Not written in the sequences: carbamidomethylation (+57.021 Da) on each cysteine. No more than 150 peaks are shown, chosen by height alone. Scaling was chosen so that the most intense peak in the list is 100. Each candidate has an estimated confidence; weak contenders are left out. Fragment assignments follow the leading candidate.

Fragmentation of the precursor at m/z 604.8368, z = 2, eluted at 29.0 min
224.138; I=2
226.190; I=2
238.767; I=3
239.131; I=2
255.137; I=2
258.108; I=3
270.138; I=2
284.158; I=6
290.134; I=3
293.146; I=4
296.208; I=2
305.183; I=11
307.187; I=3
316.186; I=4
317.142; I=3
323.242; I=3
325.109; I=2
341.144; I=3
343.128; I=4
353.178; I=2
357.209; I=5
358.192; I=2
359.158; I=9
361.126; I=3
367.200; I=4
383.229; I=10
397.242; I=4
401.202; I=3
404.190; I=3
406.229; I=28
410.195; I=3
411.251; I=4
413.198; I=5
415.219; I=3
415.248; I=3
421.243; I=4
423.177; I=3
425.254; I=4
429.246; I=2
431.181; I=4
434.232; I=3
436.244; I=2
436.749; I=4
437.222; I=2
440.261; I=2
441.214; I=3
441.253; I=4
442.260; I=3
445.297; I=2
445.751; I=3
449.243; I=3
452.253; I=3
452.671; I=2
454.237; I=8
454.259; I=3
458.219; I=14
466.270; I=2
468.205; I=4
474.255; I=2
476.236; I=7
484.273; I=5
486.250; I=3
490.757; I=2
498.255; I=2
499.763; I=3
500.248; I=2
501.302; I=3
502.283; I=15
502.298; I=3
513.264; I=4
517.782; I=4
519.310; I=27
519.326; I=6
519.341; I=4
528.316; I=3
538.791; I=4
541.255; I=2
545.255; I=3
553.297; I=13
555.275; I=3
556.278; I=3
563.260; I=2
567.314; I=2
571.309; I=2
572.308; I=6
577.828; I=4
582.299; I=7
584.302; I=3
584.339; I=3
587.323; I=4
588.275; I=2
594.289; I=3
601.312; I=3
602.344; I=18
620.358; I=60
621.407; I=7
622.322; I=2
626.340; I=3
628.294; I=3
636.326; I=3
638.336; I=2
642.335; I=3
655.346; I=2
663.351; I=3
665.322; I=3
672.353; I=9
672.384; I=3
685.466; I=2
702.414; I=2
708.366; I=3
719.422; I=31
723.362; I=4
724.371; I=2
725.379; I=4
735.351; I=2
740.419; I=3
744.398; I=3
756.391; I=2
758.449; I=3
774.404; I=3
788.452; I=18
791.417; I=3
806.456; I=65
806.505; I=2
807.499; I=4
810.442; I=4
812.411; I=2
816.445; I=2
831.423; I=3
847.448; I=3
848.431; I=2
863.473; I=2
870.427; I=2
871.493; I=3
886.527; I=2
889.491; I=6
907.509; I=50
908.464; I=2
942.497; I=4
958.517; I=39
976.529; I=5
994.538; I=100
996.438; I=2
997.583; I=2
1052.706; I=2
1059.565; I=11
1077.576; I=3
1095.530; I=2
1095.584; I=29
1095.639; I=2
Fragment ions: y3 305.183 | y4 406.229 | y5 519.310 | y6 620.358 | y7 719.422 | y8 806.456 | y9 907.509 | y9²⁺ 454.259 | y10 994.538 | y11 1095.584 | y5-H2O 501.302 | y5-NH3 502.283 | y6-H2O 602.344 | y7-NH3 702.414 | y8-H2O 788.452 | y9-H2O 889.491 | y9-NH3²⁺ 445.751 | y10-H2O 976.529 | y11-H2O 1077.576 | b3-H2O 284.158 | b6-H2O 571.309 | b7-H2O 672.353 | internal TST 290.134 | internal TLT 316.186
Proposed sequence: LTSTSVTLTSAK
Confidence: 0.99
Alternatives: nothing close
Molecular formula: C51H93N13O20; Calculated mass: 1207.6660 Da; Mass error: -5.7 ppm; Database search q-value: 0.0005

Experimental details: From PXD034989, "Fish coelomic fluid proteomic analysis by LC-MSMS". Proteolytic enzyme: trypsin. Run on timsTOF Pro.